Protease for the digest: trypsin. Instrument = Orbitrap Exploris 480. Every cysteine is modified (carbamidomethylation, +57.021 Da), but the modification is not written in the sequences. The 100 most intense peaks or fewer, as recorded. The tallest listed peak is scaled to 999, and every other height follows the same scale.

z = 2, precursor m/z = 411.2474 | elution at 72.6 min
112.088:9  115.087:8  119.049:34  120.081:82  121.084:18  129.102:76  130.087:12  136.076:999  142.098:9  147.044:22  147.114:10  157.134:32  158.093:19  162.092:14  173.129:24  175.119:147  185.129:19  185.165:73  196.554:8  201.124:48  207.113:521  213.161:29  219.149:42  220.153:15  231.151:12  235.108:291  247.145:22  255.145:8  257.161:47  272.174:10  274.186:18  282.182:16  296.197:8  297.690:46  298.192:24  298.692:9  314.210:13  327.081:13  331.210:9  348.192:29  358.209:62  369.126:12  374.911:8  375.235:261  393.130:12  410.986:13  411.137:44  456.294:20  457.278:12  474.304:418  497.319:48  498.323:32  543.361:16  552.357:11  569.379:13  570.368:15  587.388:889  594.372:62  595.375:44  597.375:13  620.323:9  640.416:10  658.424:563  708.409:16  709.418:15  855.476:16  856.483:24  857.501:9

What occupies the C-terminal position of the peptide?
It is arginine (R).

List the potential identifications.
YALVTVR
Est. probability: 99%

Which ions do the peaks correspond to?
m/z 112.088: imm. R-NH3
m/z 136.076: imm. Y
m/z 157.134: AL-CO internal
m/z 158.093: y1-NH3
m/z 173.129: VT-CO internal
m/z 175.119: y1
m/z 185.129: AL internal
m/z 185.165: LV-CO internal
m/z 201.124: VT internal
m/z 207.113: a2
m/z 213.161: LV internal
m/z 235.108: b2
m/z 257.161: y2-NH3
m/z 274.186: y2
m/z 296.197: LVT-H2O internal
m/z 314.210: LVT internal
m/z 348.192: b3
m/z 358.209: y3-NH3
m/z 375.235: y3
m/z 456.294: y4-H2O
m/z 457.278: y4-NH3
m/z 474.304: y4
m/z 569.379: y5-H2O
m/z 587.388: y5
m/z 640.416: y6-H2O
m/z 658.424: y6

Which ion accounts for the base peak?
Assignment for m/z 136.076: imm. Y, i.e. the immonium ion of tyrosine.

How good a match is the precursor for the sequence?
Computed m/z 411.2476, giving -0.5 ppm error.

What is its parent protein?
Large ribosomal subunit protein uL4m (YML6, P51998), residues 41 to 47.

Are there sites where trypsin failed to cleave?
Missed sites: 0.